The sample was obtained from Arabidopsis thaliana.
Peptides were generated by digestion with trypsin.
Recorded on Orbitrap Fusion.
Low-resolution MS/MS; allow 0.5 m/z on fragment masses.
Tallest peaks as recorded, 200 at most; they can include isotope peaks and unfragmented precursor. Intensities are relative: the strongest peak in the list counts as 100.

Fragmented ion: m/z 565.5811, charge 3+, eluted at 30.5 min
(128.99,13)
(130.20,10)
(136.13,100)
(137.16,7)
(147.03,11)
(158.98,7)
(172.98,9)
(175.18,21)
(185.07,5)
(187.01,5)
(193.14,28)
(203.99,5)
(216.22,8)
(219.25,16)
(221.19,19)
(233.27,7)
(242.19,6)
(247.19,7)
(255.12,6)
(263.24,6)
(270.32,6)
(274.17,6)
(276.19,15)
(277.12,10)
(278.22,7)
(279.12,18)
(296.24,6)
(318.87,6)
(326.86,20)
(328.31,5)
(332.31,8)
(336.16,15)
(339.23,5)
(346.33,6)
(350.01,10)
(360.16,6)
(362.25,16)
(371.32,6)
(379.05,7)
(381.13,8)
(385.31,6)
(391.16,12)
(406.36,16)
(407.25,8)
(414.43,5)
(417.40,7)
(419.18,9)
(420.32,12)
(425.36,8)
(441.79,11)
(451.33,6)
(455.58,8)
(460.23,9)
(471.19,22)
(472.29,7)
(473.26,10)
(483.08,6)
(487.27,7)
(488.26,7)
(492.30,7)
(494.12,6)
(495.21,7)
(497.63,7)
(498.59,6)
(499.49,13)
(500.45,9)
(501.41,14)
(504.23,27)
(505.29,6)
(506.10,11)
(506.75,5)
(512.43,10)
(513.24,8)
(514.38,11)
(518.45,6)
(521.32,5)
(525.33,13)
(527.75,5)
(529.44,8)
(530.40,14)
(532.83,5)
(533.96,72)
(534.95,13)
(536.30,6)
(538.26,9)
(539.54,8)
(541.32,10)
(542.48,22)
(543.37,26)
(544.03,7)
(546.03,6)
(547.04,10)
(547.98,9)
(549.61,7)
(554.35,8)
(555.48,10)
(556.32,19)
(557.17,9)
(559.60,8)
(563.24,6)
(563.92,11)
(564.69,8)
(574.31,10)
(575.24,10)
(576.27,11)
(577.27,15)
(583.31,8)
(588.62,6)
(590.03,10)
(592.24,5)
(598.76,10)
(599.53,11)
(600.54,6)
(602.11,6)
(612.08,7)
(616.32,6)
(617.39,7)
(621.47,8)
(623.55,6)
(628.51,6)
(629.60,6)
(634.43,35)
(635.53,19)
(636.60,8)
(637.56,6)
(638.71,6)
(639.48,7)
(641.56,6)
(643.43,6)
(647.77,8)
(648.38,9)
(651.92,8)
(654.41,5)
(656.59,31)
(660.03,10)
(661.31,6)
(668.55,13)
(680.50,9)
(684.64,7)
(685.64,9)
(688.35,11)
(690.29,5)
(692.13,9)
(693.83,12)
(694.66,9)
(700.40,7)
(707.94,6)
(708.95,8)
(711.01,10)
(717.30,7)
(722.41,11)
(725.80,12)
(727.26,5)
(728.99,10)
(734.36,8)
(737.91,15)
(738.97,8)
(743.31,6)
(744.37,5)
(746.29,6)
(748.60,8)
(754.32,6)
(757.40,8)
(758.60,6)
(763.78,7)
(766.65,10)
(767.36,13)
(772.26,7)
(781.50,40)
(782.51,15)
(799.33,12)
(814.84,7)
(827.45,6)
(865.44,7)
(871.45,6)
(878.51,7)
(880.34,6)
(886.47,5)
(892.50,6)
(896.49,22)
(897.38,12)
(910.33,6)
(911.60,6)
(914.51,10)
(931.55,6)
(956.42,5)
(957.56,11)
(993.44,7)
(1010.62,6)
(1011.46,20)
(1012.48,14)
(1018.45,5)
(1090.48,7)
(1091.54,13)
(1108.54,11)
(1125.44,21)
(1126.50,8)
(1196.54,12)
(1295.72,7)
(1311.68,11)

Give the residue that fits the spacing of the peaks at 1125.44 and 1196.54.
A difference of 71.10 is observed; it matches alanine (A), residue mass 71.04.

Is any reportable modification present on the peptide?
None.

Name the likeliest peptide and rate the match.
#1 YGYDANDDFGSQSKK - 0.99

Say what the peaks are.
ion	m/z
imm Y	136.13
y1	147.03
a2	193.14
b2	221.19
y3	362.25
y7++ or b7-H2O++	391.16
y5	577.27
y11++	598.76
y6	634.43
y6 isotope	635.53
y12++	656.59
b13++	711.01
y13++	737.91
y14++	766.65
y7	781.50
y7 isotope	782.51
b7	799.33
y8	896.49
y8 isotope	897.38
y9	1011.46
y9 isotope	1012.48
y10	1125.44
y10 isotope	1126.50
y11	1196.54
y12	1311.68

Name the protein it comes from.
rRNA methyltransferase YlbH (At3g28460, A0A384LNF8), residues 69 to 83; number of other genes with the same peptide: 1.